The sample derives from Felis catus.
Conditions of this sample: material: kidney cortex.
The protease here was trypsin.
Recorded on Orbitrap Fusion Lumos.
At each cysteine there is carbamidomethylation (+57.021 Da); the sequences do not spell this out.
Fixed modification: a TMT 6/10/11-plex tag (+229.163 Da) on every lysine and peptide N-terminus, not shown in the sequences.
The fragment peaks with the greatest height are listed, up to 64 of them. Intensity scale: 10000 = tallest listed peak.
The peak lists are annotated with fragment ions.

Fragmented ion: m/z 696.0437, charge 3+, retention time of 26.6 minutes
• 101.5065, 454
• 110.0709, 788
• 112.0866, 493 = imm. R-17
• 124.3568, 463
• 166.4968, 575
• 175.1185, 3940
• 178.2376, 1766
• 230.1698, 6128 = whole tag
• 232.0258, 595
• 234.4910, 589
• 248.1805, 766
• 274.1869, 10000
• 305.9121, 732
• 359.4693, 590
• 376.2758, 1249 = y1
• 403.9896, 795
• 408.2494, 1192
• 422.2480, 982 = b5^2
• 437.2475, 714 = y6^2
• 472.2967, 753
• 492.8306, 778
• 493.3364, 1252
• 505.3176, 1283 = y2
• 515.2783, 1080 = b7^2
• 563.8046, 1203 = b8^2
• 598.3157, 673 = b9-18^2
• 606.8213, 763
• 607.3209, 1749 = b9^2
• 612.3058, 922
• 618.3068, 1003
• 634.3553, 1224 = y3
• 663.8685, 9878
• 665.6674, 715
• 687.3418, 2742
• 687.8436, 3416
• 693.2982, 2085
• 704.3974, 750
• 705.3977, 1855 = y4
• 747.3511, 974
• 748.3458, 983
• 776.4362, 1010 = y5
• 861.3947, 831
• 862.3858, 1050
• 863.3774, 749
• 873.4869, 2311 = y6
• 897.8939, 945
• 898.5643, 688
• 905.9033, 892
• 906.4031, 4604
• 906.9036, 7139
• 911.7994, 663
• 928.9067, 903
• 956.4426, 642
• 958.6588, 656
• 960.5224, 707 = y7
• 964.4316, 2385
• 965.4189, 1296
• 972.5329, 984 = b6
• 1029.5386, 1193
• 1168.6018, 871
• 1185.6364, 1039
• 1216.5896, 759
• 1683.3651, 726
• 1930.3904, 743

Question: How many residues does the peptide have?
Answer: Length: 15 residues.

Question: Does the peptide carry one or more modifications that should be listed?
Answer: Modifications to report: none.

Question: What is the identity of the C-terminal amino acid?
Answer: That is lysine (K).

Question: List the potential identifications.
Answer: RESLQEGPSPAAEEK (prob. 0.99)

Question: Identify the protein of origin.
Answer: Bcl-2 Bcl-2 homology region 1-3 domain-containing protein (BCL2L13, A0ABI7YY40), residues 417 to 431.

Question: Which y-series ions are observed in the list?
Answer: y1, y2, y3, y4, y5, y6 and y7.

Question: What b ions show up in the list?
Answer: b5, b6, b7, b8 and b9.

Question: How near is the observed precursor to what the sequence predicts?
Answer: The calculated value is m/z 696.0442, and the resulting error is -0.7 ppm.